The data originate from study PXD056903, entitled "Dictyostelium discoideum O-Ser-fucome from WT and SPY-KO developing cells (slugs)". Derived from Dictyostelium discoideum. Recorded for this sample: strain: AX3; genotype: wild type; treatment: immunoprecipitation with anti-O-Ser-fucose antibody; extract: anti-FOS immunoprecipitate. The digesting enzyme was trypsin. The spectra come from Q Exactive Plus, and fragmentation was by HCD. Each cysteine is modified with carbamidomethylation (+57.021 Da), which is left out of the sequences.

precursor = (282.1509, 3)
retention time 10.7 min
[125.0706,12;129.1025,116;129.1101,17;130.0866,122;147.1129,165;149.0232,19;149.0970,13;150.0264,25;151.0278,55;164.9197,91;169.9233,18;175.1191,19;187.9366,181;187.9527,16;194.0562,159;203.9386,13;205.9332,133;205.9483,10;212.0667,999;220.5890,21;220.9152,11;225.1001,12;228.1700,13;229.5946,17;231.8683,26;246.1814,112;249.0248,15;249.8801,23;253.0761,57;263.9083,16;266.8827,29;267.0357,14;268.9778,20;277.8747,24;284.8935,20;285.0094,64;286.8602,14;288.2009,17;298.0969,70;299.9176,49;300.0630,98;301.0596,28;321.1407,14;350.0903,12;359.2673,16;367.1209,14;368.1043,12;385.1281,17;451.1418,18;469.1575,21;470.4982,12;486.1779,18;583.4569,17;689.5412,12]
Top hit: CHSTLVK
How sure: highly likely
Mods: only the fixed ones; Precursor error: +4.3 ppm; Bonds covered: 5 of 6; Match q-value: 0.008; From protein: Ubiquitin-ribosomal protein eS31 fusion protein (ubqC, P14797); Protein positions: 145-151; Taxon: Dictyostelium discoideum
Annotated peaks:
[125.0706,12 "unknown";129.1025,116 "y1-H2O";129.1101,17 "unknown";130.0866,122 "y1-NH3";147.1129,165 "y1";149.0232,19 "unknown";149.0970,13 "unknown";150.0264,25 "unknown";151.0278,55 "unknown";164.9197,91 "unknown";169.9233,18 "unknown";175.1191,19 "unknown";187.9366,181 "unknown";187.9527,16 "unknown";194.0562,159 "unknown";203.9386,13 "unknown";205.9332,133 "unknown";205.9483,10 "unknown";212.0667,999 "unknown";220.5890,21 "unknown";220.9152,11 "unknown";225.1001,12 "unknown";228.1700,13 "y2-H2O";229.5946,17 "unknown";231.8683,26 "unknown";246.1814,112 "y2";249.0248,15 "unknown";249.8801,23 "unknown";253.0761,57 "unknown";263.9083,16 "unknown";266.8827,29 "unknown";267.0357,14 "unknown";268.9778,20 "unknown";277.8747,24 "unknown";284.8935,20 "unknown";285.0094,64 "unknown";286.8602,14 "unknown";288.2009,17 "unknown";298.0969,70 "b2";299.9176,49 "unknown";300.0630,98 "unknown";301.0596,28 "unknown";321.1407,14 "unknown";350.0903,12 "unknown";359.2673,16 "y3";367.1209,14 "b3-H2O";368.1043,12 "unknown";385.1281,17 "b3";451.1418,18 "unknown";469.1575,21 "unknown";470.4982,12 "unknown";486.1779,18 "b4";583.4569,17 "unknown";689.5412,12 "unknown"]